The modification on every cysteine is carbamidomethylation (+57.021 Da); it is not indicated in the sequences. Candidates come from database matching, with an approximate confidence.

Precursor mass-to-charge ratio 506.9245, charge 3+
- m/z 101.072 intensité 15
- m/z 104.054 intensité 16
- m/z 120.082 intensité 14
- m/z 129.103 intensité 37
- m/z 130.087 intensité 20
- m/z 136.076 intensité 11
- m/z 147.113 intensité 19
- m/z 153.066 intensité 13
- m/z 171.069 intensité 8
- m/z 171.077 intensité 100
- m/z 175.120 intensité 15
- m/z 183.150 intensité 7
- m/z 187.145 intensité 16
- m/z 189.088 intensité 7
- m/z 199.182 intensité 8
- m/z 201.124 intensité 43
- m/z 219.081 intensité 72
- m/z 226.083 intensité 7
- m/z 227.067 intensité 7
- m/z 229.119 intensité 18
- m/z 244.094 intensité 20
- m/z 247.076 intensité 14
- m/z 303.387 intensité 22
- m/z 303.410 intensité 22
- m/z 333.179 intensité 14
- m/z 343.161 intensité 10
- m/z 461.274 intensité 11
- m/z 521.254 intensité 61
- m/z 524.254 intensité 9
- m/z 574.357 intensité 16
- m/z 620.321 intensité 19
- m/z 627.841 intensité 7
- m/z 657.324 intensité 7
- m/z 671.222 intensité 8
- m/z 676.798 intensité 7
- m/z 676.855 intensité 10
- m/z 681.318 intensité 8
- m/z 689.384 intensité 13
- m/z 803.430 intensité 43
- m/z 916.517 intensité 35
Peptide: DMQDILNDLKADK (prob. 99%)
Elemental formula: C63H107N17O24S | Share of listed intensity explained: 42% | Bonds covered: 8 of 12 | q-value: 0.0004 | Source protein: GH08937p (ND-24, Q7JYN2) | Protein's organism: Drosophila melanogaster | Neutral mass: 1517.752 Da | Order taken from the database: D1-M2, Q3-I5, A11-D12
Fragment matches: 101.072 immonium Q | 104.054 immonium M | 129.103 y1-H2O | 130.087 y1-NH3 | 147.113 y1 | 219.081 a2 | 247.076 b2 | 333.179 y3 | 343.161 internal LND | 461.274 y4 | 574.357 y5 | 627.841 y11-H2O++ | 689.384 y6 | 803.430 y7 | 916.517 y8

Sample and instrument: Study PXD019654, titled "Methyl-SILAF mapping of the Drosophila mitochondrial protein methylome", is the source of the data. The origin of the sample is Drosophila melanogaster. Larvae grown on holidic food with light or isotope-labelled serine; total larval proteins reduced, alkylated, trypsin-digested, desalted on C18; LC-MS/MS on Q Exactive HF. Proteolysis: trypsin. Fragmentation technique: HCD.